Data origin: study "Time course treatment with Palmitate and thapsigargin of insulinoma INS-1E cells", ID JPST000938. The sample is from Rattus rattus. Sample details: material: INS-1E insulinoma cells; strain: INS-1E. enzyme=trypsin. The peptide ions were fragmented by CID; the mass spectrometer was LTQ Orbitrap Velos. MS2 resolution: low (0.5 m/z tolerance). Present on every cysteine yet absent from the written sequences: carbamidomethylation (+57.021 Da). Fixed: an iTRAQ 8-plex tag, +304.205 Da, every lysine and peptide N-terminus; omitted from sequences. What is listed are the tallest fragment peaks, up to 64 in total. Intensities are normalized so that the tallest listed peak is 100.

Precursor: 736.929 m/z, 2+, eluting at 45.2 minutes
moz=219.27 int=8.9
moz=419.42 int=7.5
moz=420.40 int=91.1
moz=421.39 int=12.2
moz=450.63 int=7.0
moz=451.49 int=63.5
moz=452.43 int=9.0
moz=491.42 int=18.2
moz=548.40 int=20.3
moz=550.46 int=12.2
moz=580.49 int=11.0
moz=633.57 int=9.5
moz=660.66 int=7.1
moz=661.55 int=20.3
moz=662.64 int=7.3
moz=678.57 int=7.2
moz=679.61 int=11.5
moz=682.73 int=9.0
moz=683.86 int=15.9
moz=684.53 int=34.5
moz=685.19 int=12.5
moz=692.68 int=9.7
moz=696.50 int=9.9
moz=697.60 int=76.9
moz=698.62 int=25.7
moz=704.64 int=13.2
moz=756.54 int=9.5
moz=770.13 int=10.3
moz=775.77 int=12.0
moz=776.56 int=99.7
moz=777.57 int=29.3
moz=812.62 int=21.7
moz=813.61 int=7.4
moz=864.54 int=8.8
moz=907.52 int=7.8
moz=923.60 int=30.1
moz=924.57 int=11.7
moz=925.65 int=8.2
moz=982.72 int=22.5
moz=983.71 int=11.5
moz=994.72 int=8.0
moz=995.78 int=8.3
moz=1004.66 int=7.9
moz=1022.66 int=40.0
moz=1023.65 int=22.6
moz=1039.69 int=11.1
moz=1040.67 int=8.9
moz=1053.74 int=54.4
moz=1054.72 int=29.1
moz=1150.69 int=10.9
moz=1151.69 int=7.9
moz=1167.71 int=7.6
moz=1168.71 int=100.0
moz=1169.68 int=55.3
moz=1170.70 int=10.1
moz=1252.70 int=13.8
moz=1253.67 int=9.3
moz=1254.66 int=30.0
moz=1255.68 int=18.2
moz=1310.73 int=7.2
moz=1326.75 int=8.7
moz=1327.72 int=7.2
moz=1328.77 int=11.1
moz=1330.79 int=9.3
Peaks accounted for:
776.56,b5
420.40,b1
697.60,y3
451.49,y1
1053.74,y7
1022.66,b7
923.60,b6
777.57,b5 13C
1054.72,y7 13C
698.62,y3 13C
1023.65,b7 13C
982.72,y6
812.62,y4
661.55,b4
548.40,b3
491.42,b2
421.39,b1 13C
550.46,y2
924.57,b6 13C
983.71,y6 13C
679.61,y3-H2O
452.43,y1 13C
925.65,y5
994.72,a7
1004.66,b7-H2O
813.61,y4 13C
662.64,b4 13C
Peptide candidates:
1. DAGLDFVK	99%
Theoretical neutral mass: 1471.8496 Da; Share of listed intensity explained: 59%; Measured neutral mass: 1471.843 Da; Residues the ladder does not order: none